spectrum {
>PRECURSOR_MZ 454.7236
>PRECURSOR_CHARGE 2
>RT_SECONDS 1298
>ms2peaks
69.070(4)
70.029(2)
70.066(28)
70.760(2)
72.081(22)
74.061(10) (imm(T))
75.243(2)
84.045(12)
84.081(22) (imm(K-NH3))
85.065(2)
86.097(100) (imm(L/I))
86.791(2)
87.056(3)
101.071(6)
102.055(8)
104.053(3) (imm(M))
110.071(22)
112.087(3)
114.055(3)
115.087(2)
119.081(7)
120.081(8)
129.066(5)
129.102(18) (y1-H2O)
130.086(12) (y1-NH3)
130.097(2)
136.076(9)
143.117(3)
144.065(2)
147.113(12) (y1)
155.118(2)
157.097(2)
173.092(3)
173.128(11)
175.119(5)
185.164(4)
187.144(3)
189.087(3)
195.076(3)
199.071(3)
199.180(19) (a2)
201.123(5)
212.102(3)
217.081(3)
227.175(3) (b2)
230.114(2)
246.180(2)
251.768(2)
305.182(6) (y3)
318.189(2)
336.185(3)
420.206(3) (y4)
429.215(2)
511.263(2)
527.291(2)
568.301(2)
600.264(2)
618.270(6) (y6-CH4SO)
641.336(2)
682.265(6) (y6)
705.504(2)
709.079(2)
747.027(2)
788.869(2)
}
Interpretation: IIDM[Oxidation]DTGK
How sure: highly likely
Error: +0.6 ppm | Bonds covered: 4 of 7 | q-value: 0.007 | Species: Sparus aurata | Order not shown by the fragments: D3-M4, T6-G7

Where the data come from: Organism of origin: Sparus aurata. Recorded for this sample: material: liver; trial: overcrowding; time: 54 days. Proteolysis: trypsin. Instrument for these spectra: Q Exactive.